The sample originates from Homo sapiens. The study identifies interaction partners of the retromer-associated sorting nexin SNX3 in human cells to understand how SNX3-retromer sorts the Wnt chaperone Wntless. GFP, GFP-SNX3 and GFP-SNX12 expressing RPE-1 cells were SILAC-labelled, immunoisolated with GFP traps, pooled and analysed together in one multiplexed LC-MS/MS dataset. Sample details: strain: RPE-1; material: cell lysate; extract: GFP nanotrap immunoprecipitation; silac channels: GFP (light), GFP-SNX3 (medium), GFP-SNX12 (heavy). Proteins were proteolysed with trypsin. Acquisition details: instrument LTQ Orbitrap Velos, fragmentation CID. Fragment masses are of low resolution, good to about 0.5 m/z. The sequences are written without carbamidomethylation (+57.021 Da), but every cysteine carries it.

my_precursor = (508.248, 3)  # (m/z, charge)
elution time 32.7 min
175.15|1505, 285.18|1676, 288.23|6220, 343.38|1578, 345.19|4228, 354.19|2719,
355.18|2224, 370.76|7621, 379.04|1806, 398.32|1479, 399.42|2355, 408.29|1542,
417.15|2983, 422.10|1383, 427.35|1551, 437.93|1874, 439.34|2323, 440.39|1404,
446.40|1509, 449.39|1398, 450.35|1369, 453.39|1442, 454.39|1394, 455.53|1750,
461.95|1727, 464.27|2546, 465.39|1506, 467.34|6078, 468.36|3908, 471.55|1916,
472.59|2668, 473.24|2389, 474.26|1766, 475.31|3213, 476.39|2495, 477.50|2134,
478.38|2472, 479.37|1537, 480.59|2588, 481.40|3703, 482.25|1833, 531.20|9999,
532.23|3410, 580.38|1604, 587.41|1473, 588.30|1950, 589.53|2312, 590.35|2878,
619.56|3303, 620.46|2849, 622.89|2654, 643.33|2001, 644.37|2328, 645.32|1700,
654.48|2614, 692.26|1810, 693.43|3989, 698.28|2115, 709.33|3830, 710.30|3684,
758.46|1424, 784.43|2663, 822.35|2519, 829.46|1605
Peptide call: HFVGM[Oxidation]LPEK[Label:13C(6)15N(2)]DCR[Label:13C(6)15N(4)]
Confidence in the match: very high
Mods: oxidation on M5, a heavy SILAC label on K9 and a heavy SILAC label on R12; Molecular formula: C52[13C]12H101N13[15N]6O19S2; Share of listed intensity explained: 12%; Bonds covered: 6 of 11; Protein: Destrin (DSTN, P60981); Neutral mass: 1521.722 Da; Residues whose order the peaks leave open: V3-M5, P7-E8, K9-D10, C11-R12
Annotation: 285.18 = b2, 345.19 = y2, 464.27 = b8^2, 588.30 = b5, 619.56 = y10^2, 693.43 = y11^2, 822.35 = y6